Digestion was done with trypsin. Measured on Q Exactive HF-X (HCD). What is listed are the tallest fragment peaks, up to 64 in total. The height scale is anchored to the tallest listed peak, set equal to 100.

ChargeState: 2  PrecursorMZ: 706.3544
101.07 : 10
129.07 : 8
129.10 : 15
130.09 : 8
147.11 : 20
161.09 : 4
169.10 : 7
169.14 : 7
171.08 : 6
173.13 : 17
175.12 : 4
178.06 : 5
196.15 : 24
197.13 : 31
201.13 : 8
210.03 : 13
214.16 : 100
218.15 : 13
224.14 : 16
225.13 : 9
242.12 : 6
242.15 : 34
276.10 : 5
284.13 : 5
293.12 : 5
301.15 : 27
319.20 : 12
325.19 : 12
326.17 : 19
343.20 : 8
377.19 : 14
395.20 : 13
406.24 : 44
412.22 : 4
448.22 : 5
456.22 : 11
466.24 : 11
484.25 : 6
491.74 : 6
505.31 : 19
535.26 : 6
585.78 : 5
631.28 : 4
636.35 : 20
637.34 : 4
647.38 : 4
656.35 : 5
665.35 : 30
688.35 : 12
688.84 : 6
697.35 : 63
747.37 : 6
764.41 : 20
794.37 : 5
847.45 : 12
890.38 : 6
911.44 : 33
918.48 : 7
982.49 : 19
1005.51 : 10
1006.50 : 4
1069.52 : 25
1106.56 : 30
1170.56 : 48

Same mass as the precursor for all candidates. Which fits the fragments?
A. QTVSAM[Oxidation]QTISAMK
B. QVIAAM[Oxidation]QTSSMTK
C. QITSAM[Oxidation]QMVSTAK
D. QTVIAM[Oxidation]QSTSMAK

Best fit: C
b and y ions matched to peaks: 1 for A, 2 for B, 17 for C and 2 for D.

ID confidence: probable
Annotation: {"101.07": "a1+", "129.10": "y1-H2O+", "130.09": "y1-NH3+", "147.11": "y1+", "201.13": "y2-NH3+", "214.16": "a2+", "218.15": "y2+", "224.14": "b2-H2O+", "225.13": "b2-NH3+", "242.15": "b2+", "276.10": "M[Oxidation]Q internal", "319.20": "y3+", "325.19": "b3-H2O+", "326.17": "b3-NH3+", "343.20": "b3+", "406.24": "y4+", "412.22": "b4-H2O+", "456.22": "y8++", "484.25": "b5-NH3+", "491.74": "y9++", "505.31": "y5+", "535.26": "y10++", "585.78": "y11++", "631.28": "b6-NH3+", "636.35": "y6+", "697.35": "precursor-H2O++", "764.41": "y7+", "847.45": "y8-CH4SO+", "890.38": "b8-NH3+", "911.44": "y8+", "918.48": "y9-CH4SO+", "982.49": "y9+", "1005.51": "y10-CH4SO+", "1069.52": "y10+", "1106.56": "y11-CH4SO+", "1170.56": "y11+"}